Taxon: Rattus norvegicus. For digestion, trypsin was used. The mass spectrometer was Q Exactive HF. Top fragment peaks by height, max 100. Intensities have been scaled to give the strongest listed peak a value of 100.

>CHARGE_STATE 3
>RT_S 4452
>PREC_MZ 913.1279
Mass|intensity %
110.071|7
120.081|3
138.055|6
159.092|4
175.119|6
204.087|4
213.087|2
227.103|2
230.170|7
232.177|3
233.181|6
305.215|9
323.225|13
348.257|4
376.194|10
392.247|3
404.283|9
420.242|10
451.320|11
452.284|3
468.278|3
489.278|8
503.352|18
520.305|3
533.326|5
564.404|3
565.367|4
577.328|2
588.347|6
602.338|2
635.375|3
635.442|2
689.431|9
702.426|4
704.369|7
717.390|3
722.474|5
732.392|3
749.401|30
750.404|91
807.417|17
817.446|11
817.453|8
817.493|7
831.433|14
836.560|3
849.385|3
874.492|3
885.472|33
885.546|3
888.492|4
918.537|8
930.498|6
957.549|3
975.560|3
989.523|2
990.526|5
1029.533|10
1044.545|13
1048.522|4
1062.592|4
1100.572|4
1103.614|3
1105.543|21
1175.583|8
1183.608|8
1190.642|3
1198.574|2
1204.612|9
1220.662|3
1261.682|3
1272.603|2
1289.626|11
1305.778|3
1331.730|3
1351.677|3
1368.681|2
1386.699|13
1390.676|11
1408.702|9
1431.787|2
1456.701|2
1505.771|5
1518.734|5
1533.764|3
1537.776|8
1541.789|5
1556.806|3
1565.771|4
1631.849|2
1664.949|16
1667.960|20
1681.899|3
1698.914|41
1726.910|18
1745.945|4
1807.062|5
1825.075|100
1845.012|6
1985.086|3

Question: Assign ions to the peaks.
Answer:
175.12: y1 +R
704.37: y6
888.49: y8 +AL
1048.52: y9 +C(cam)
1105.54: y10 +G
1204.61: y11 +V
1351.68: y12 +F
1408.70: y13 +G
452.28: b1 +(tmtpro)-F
565.37: b2 +L
702.43: b3 +H
817.45: b4 +D
1029.53: b6 +PD
1100.57: b7 +A
1386.70: b10 +TQG
1533.76: b11 +F
1183.61: b8-H2O
1368.68: b10-H2O
1505.77: a11
110.07: imm(H)
120.08: imm(F)
305.22: tag ion

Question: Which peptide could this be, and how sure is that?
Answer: (tmtpro)-FLHDPDATQGFVGC(cam)ALSSNIQR
Reliability: 99%
Looks chimeric with: (tmtpro)-SQGPSLDISALK(tmtpro), charge 2, m/z 912.54; its peaks: y1 451.32, b2 520.31, y2 564.40, b3 577.33, y3 635.44, y4 722.47, b6 874.49, b7 989.52